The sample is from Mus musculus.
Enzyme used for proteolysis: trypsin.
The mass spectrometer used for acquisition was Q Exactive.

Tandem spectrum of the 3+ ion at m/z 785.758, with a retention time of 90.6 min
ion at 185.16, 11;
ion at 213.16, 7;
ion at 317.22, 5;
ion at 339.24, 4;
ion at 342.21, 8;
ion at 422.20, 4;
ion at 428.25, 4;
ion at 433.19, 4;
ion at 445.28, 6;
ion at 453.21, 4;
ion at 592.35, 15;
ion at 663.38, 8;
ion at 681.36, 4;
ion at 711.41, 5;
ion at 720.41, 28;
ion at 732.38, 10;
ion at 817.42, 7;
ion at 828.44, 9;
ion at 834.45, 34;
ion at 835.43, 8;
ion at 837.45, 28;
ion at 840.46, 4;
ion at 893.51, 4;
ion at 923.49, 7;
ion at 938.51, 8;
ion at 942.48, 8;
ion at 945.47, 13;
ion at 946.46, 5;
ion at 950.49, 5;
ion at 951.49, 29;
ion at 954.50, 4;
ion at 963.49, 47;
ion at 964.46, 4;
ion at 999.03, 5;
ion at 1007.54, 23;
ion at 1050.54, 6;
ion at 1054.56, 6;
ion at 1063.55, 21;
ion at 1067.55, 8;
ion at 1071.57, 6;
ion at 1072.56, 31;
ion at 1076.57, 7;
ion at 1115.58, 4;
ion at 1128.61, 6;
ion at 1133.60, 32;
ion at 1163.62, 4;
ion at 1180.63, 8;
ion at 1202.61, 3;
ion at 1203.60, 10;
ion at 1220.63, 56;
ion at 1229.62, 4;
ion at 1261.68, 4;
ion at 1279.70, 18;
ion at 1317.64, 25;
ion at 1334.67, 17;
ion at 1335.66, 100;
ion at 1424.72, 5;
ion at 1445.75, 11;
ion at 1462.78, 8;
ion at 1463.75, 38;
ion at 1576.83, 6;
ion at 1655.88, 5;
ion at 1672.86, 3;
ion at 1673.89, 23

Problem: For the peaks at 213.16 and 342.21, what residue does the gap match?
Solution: Here the gap is 129.05, a match for glutamate (E) with its residue mass of 129.04.

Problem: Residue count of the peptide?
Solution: It has 23 residues.

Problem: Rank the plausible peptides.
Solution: VIELGGNPLKNSGIENGAFQGLK
Probability: 0.99
Alternatives: none in contention

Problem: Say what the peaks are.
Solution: 185.16 a2 | 213.16 b2 | 317.22 y3 | 339.24 int. PLK | 342.21 b3 | 428.25 y4-NH3 | 445.28 y4 | 592.35 y5 | 663.38 y6 | 720.41 y7 | 817.42 y8-NH3 | 828.44 y16-NH3^2+ | 834.45 y8 | 893.51 b9 | 942.48 y19-NH3^2+ | 945.47 y9-H2O | 946.46 y9-NH3 | 963.49 y9 | 999.03 y20-NH3^2+ | 1007.54 y20^2+ | 1063.55 y21-NH3^2+ | 1076.57 y10 | 1115.58 y11-H2O | 1128.61 y22^2+ | 1133.60 y11 | 1202.61 y12-H2O | 1203.60 y12-NH3 | 1220.63 y12 | 1261.68 b13-H2O | 1279.70 b13 | 1317.64 y13-NH3 | 1334.67 y13 | 1445.75 y14-NH3 | 1462.78 y14 | 1655.88 y16-NH3

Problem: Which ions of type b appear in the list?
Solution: b2, b3, b9 and b13.

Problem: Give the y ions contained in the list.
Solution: y3, y4, y5, y6, y7, y8, y9, y10, y11, y12, y13, y14, y20 and y22.